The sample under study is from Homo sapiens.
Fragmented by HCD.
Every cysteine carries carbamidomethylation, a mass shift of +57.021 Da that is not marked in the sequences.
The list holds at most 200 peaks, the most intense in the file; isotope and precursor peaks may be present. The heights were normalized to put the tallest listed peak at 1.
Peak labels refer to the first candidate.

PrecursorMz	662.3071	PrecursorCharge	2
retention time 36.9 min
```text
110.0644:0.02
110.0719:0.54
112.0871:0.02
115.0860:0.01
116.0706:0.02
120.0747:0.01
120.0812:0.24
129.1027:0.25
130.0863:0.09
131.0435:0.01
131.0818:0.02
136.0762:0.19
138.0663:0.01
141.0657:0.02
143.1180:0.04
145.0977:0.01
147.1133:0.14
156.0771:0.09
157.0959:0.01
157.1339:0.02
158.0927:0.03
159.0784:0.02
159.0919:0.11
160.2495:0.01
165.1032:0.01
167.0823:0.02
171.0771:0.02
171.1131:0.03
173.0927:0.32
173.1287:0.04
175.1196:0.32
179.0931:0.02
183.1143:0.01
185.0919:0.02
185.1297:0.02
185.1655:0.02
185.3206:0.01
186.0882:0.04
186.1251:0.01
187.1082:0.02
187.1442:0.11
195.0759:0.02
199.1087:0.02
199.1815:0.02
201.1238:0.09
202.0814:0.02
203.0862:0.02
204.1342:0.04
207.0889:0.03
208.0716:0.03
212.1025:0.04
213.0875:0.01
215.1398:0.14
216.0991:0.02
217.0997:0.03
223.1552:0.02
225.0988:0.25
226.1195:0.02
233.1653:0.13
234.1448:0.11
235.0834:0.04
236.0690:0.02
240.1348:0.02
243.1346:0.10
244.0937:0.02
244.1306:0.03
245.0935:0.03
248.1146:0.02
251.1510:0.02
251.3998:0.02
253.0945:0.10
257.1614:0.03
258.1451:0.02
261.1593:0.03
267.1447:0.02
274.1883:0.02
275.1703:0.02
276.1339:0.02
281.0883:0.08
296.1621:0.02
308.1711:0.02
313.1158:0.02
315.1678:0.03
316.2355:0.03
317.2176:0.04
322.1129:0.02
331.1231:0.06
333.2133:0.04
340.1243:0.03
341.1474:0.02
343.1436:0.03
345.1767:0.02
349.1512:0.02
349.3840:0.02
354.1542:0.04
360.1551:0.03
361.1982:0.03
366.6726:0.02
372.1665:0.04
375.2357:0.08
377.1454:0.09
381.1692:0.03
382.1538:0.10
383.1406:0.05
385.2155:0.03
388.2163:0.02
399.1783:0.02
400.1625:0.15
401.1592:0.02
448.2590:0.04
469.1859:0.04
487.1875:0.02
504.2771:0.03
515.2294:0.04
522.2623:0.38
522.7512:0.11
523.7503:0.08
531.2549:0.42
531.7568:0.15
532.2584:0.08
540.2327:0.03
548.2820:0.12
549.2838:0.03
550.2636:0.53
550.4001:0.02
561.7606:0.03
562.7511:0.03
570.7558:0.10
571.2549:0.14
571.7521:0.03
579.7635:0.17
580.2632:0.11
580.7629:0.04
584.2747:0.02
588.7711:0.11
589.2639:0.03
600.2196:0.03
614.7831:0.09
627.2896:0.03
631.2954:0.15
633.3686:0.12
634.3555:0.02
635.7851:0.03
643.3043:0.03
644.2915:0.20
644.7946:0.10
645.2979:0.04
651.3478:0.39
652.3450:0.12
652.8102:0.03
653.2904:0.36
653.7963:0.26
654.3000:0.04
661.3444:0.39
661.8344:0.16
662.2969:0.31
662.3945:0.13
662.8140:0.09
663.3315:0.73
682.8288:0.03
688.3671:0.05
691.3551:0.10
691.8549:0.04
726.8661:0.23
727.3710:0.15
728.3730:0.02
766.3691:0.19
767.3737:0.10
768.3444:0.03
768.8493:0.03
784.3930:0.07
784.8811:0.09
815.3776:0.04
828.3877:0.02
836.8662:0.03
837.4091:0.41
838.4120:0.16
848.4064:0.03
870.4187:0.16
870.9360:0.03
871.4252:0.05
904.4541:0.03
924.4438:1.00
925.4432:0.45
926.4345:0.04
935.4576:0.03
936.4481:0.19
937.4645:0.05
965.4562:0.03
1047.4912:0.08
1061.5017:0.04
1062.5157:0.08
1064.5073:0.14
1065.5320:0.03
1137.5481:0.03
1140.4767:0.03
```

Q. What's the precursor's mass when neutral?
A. A neutral mass of 1322.600 Da follows from (m/z − 1.00728) × 2.

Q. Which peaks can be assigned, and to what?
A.
175.12 → y1 +R
274.19 → y2 +V
375.24 → y3 +T
504.28 → y4 +E
651.35 → y5 +F
766.37 → y6 +D
837.41 → y7 +A
924.44 → y8 +S
1061.50 → y9 +H
531.25 → y9++
588.77 → y10++ +N[Deamidated]
400.16 → b3 +FN[Deamidated]H
158.09 → y1-NH3
257.16 → y2-NH3
579.76 → y10-H2O++
245.09 → b2-H2O
382.15 → b3-H2O
469.19 → b4-H2O
372.17 → a3
131.08 → internal-SA-CO
141.07 → internal-SA-H2O
159.08 → internal-SA
173.13 → internal-TV-CO
183.11 → internal-TV-H2O
201.12 → internal-TV
207.09 → internal-HS-H2O
225.10 → internal-HS
253.09 → internal-N[Deamidated]H
322.11 → internal-N[Deamidated]HS-H2O
340.12 → internal-N[Deamidated]HS
110.07 → H immonium
112.09 → R-NH3 immonium
120.08 → F immonium
531.76 → y9++ isotope
532.26 → y9++ 2nd isotope
580.26 → y10-H2O++ isotope
580.76 → y10-H2O++ 2nd isotope
652.35 → y5 isotope
767.37 → y6 isotope
838.41 → y7 isotope
925.44 → y8 isotope

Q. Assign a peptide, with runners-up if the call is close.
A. FN[Deamidated]HSADFETVR [99%]

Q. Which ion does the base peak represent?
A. The peak at m/z 924.4438 belongs to y8, i.e. the last 8 residues (SADFETVR), charge 1+.

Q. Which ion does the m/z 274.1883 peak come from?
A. At m/z 274.1883: y2, corresponding to the last 2 residues (VR), charge 1+.

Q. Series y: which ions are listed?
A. y1, y2, y3, y4, y5, y6, y7, y8, y9 and y10.